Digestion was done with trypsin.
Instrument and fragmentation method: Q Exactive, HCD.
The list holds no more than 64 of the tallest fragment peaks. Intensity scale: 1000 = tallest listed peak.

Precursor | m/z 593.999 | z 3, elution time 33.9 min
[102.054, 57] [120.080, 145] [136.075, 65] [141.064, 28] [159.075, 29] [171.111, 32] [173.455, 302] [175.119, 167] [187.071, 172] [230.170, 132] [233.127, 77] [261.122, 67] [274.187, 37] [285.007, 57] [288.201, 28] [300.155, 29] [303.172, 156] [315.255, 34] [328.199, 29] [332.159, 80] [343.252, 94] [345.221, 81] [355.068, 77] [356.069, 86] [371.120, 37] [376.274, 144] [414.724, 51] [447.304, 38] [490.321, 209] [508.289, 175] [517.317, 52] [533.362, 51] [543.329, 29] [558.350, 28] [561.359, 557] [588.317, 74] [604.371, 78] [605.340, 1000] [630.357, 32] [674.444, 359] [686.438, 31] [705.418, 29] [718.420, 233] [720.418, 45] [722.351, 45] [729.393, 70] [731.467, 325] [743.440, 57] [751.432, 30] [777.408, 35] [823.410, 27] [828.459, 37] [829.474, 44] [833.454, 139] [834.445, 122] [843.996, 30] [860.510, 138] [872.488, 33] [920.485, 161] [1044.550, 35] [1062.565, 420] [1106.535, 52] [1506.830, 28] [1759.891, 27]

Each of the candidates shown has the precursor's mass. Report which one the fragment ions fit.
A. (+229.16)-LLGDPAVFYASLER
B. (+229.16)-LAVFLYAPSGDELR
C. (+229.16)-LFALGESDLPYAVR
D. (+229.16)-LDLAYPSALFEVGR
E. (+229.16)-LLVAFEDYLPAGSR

(C)
Per candidate, the matched b and y ions number 2 for A, 3 for B, 18 for C, 3 for D and 2 for E.

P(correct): 99%
Assigned peaks: Imm-E 102.054, Imm-F 120.080, Imm-Y 136.075, internal-GE-CO 159.075, internal-LG 171.111, y1 175.119, internal-GE 187.071, whole tag 230.170, internal-PY-CO 233.127, internal-PY 261.122, y2 274.187, internal-LGE 300.155, y5++ 303.172, a1 315.255, y3-NH3 328.199, internal-PYA 332.159, b1 343.252, y3 345.221, b2 490.321, y4 508.289, a3 533.362, b3 561.359, parent-NH3+++ 588.317, y5 605.340, b4 674.444, y6 718.420, b5 731.467, y7 833.454, b6 860.510, y8 920.485, b8-H2O 1044.550, b8 1062.565, y10 1106.535, b12 1506.830